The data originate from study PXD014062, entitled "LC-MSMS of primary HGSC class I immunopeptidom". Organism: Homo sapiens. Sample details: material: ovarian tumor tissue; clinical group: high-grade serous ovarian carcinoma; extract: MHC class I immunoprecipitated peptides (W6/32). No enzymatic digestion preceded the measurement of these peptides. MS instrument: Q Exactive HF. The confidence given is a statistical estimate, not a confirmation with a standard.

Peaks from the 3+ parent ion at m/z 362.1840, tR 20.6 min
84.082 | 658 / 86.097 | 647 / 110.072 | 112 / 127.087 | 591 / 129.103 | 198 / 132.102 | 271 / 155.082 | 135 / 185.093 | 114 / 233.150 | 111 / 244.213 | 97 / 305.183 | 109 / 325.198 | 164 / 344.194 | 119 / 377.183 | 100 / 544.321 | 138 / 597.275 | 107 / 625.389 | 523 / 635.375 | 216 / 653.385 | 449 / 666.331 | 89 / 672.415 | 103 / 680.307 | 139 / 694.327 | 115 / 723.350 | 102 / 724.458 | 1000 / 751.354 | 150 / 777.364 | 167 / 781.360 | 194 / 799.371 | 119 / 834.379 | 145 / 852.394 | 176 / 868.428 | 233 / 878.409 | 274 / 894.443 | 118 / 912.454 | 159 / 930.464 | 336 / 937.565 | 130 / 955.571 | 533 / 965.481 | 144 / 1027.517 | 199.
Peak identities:
- immonium L/I, 86.097
- immonium H, 110.072
- a2, 127.087
- y1, 132.102
- b2, 155.082
- y2, 233.150
- int(PESSRH), 694.327
- a7, 723.350
- b7, 751.354
- b8-H2O, 834.379
- b8, 852.394
- y8-H2O, 912.454
- y8, 930.464
- y9, 1027.517
Candidate: GPESSRHTTL
Probability: 0.65
Alternatives: GPDSTRHTTL [0.20]
Observed mass: 1083.530 Da